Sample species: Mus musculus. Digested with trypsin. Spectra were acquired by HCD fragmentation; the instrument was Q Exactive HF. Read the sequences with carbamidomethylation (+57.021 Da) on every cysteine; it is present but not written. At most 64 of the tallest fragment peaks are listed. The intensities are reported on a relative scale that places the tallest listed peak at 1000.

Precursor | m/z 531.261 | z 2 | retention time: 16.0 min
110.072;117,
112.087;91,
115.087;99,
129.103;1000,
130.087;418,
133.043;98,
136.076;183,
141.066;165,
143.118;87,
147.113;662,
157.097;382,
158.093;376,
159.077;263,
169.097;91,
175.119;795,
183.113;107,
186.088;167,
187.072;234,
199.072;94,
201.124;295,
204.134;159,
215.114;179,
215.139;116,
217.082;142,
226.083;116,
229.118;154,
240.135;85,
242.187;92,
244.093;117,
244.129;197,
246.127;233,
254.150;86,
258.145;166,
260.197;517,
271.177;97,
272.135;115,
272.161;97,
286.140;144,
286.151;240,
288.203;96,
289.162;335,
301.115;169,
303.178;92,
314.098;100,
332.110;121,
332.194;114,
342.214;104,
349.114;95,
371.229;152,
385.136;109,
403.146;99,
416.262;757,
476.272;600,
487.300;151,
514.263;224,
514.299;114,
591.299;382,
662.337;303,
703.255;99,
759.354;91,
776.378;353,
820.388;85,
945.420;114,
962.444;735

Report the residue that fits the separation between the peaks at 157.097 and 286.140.
Between the peaks lies a gap of 129.043, matching glutamate (E), for which the residue mass is 129.043.

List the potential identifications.
1. VGENADSQ[Deamidated]IK, probability 98%

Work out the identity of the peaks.
129.103 a2, 130.087 y1-NH3, 147.113 y1, 157.097 b2, 158.093 int NA-CO, 159.077 int GE-CO, 186.088 int NA, 187.072 int GE, 199.072 int SQ[Deamidated]-H2O, 217.082 int SQ[Deamidated], 226.083 int EN-H2O, 242.187 y2-H2O, 244.093 int EN, 258.145 a3, 260.197 y2, 286.140 b3, 301.115 int GEN, 314.098 int DSQ[Deamidated]-H2O, 332.110 int DSQ[Deamidated], 371.229 y3-H2O, 403.146 int ADSQ[Deamidated], 476.272 y4, 591.299 y5, 662.337 y6, 759.354 y7-NH3, 776.378 y7, 945.420 y9-NH3, 962.444 y9

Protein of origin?
Histone H1.0 (H1-0, P10922), residues 60 to 69 (not unique: other genes encoding it, 1).

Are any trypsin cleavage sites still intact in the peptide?
Missed sites: 0.